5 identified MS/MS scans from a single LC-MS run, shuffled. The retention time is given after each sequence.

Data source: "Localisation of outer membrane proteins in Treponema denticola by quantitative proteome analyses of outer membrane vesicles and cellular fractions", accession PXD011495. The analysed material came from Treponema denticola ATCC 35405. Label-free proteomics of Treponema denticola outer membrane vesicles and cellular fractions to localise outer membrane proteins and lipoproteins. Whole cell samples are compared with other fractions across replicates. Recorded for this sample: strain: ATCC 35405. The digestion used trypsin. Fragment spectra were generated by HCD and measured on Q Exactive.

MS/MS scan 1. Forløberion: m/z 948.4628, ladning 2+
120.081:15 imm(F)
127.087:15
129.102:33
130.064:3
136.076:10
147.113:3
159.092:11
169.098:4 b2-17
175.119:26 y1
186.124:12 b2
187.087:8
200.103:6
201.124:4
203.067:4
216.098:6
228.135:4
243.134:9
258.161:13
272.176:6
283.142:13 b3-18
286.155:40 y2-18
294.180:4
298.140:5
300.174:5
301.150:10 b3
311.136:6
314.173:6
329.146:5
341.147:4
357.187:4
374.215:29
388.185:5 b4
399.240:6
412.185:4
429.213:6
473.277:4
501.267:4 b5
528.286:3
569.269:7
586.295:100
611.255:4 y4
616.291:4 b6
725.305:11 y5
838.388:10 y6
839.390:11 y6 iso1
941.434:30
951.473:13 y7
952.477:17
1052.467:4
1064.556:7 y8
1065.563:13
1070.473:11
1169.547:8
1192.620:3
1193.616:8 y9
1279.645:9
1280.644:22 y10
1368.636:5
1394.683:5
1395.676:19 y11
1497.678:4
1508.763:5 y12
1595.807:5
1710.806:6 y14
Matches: {"GKDSLDSQ(deam)IIINC(cam)FER": "good"}
Retention time: 68.7 min

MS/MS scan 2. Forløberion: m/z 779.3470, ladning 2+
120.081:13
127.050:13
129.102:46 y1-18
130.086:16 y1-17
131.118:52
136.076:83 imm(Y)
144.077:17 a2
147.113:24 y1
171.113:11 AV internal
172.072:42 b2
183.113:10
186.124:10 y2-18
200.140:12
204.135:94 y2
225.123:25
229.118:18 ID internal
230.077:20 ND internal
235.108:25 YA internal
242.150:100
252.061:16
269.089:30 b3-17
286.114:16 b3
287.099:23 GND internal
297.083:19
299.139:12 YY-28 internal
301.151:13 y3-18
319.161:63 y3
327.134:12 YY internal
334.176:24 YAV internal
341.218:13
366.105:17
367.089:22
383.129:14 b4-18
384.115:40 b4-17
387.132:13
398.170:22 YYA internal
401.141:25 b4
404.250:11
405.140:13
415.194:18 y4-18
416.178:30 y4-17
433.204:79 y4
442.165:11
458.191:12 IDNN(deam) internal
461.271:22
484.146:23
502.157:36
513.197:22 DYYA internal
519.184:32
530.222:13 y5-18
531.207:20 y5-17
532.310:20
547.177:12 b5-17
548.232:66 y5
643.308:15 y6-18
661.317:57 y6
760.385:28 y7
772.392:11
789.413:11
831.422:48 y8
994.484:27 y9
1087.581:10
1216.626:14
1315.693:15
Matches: {"NGNDYYAVIDNN(deam)GK": "firm"}
Retention time: 51.6 min

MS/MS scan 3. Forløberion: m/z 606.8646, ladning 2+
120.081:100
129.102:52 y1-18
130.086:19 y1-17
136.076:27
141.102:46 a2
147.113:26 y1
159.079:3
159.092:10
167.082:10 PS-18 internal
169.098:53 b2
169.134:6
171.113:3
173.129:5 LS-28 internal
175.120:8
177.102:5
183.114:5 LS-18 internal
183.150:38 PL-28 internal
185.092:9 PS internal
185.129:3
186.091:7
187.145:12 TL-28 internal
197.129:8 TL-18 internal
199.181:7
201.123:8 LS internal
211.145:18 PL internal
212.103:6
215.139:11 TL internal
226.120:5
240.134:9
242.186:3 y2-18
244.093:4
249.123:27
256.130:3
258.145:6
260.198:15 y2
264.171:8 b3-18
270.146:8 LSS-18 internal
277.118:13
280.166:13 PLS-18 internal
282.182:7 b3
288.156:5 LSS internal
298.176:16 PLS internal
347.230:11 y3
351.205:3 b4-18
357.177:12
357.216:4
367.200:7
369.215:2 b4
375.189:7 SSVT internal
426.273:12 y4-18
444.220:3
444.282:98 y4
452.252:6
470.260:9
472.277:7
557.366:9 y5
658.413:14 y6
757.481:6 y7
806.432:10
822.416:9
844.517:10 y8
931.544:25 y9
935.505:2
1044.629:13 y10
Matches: {"APLSSVTLPSLK": "firm"}
Retention time: 69.6 min

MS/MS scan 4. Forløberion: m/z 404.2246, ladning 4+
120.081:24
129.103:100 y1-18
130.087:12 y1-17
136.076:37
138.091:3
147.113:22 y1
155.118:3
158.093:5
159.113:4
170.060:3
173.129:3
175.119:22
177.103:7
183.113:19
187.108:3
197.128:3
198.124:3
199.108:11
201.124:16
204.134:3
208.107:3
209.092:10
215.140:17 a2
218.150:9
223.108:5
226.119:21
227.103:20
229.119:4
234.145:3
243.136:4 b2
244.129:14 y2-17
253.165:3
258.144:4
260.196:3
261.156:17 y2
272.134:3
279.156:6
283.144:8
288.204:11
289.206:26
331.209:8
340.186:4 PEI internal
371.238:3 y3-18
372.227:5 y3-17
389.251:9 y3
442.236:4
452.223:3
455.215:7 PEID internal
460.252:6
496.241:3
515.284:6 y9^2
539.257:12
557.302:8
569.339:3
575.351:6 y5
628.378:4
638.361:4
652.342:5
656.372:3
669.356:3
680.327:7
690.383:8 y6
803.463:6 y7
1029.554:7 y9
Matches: {"IEVDKPEIDSVKNK": "firm"}
Retention time: 36.7 min

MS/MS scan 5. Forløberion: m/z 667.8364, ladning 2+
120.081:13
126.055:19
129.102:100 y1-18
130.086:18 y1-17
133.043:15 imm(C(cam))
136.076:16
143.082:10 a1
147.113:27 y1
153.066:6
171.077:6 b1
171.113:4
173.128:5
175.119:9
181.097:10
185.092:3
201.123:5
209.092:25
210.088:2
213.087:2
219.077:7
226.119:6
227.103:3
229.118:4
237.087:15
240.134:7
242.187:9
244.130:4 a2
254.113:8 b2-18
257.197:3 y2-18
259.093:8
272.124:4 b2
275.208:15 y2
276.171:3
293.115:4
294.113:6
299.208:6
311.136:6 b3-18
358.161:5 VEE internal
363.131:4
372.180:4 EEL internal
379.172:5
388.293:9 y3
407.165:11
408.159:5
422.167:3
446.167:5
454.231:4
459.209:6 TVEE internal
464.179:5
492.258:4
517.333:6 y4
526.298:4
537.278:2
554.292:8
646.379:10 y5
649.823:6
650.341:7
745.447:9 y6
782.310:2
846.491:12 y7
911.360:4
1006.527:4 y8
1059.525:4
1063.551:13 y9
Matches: {"(ac)-QTGC(cam)TVEELKK": "good"}
Retention time: 30.3 min